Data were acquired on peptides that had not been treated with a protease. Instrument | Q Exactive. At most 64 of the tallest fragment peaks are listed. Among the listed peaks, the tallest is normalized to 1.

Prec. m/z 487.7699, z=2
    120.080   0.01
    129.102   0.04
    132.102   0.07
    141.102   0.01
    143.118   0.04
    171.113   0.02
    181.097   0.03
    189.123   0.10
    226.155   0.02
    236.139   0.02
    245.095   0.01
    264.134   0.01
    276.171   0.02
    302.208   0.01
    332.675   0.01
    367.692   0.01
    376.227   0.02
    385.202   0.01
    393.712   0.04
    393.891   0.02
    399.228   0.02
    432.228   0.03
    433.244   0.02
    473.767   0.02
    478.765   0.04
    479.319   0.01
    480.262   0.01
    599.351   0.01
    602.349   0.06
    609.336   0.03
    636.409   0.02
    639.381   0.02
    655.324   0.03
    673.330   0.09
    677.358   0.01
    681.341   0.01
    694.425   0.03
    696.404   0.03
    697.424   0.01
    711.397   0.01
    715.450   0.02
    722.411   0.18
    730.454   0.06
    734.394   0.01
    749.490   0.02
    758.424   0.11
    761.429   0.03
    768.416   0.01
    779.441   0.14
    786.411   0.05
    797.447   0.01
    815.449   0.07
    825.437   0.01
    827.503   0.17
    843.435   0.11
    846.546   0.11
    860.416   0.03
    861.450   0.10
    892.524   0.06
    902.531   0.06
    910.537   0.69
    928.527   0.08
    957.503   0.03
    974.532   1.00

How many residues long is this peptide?
Residue count: 9.

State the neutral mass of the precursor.
Subtract 1.00728 from the m/z and multiply the result by 2: 973.525 Da.

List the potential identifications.
M(+15.99)PKKGDLGL, probability 99%

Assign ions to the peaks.
132.102 -> y1; 171.113 -> y2-H2O; 181.097 -> b2-CH4SO; 189.123 -> y2; 245.095 -> b2; 302.208 -> y3; 385.202 -> b7-NH3^2; 393.712 -> b7^2; 399.228 -> y4-H2O; 478.765 -> precursor-H2O^2; 602.349 -> y6; 609.336 -> b6-CH4SO; 639.381 -> internal-PKKGDL; 655.324 -> b6-H2O; 673.330 -> b6; 730.454 -> y7; 758.424 -> a7; 768.416 -> b7-H2O; 779.441 -> b8-CH4SO; 786.411 -> b7; 815.449 -> a8; 825.437 -> b8-H2O; 827.503 -> y8; 843.435 -> b8; 974.532 -> precursor